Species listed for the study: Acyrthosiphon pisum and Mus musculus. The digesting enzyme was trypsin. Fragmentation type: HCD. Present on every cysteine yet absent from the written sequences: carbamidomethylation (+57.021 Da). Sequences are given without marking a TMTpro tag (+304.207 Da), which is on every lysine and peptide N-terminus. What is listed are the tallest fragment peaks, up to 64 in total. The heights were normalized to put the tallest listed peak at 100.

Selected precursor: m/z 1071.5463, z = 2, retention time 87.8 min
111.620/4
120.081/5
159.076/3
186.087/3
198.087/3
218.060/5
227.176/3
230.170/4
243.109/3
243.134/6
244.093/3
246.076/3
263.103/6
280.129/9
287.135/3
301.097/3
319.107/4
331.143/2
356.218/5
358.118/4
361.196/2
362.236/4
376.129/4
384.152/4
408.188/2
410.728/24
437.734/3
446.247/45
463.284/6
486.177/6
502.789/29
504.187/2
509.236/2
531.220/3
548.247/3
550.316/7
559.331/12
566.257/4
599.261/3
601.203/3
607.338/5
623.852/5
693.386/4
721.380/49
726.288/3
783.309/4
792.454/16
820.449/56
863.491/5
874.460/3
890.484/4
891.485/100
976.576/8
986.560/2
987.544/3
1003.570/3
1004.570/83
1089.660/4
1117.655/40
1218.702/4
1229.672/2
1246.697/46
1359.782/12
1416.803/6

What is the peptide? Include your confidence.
{"GTSGNVALLELGCGTGANF": "99%"}

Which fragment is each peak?
120.081 imm. F, 159.076 internal GT, 186.087 internal AN, 218.060 internal GC, 227.176 internal LL, 243.109 internal GAN, 243.134 internal LE, 263.103 y2-17, 280.129 y2, 287.135 internal GTGA, 301.097 internal CGT-18, 319.107 internal CGT, 331.143 internal LGC, 356.218 internal LLE, 362.236 b1, 376.129 internal GCGT, 408.188 y4, 463.284 b2, 509.236 y5, 548.247 y6-18, 550.316 b3, 566.257 y6, 607.338 b4, 693.386 a5, 721.380 b5, 726.288 y7, 783.309 y8, 792.454 a6, 820.449 b6, 863.491 a7, 874.460 b7-17, 891.485 b7, 976.576 a8, 986.560 b8-18, 987.544 b8-17, 1004.570 b8, 1089.660 a9, 1117.655 b9, 1218.702 a10, 1229.672 b10-17, 1246.697 b10, 1359.782 b11, 1416.803 b12

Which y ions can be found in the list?
y2, y4, y5, y6, y7 and y8.